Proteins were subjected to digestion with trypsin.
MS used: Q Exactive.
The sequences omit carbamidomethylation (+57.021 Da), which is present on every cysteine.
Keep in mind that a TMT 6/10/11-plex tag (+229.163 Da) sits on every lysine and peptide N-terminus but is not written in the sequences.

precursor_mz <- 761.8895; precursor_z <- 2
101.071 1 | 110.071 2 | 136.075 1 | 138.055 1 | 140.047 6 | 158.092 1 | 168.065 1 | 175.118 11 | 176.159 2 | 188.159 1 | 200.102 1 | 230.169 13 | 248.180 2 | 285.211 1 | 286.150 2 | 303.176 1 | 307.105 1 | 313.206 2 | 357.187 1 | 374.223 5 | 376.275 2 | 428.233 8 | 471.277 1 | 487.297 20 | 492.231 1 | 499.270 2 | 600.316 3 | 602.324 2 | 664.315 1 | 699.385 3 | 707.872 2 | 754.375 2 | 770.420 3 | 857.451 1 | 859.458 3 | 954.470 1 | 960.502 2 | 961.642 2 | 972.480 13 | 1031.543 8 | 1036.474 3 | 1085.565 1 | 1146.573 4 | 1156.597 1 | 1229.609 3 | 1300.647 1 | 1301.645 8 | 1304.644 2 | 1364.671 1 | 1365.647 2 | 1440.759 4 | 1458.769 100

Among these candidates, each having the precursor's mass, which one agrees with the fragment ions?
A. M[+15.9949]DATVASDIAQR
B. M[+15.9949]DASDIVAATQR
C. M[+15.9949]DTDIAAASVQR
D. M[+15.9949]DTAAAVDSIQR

M[+15.9949]DATVASDIAQR, choice A.

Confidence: firm, 99%
Peak labels:
175.118 → y1
303.176 → y2
487.297 → y4
602.324 → y5
859.458 → y8
960.502 → y9
1031.543 → y10
1146.573 → y11
492.231 → b2
664.315 → b4
1036.474 → b8
158.092 → y1-NH3
286.150 → y2-NH3
357.187 → y3-NH3
428.233 → b2-CH4SO
499.270 → b3-CH4SO
600.316 → b4-CH4SO
699.385 → b5-CH4SO
770.420 → b6-CH4SO
857.451 → b7-CH4SO
972.480 → b8-CH4SO
1085.565 → b9-CH4SO
1156.597 → b10-CH4SO
101.071 → Imm-Q
230.169 → cleaved tag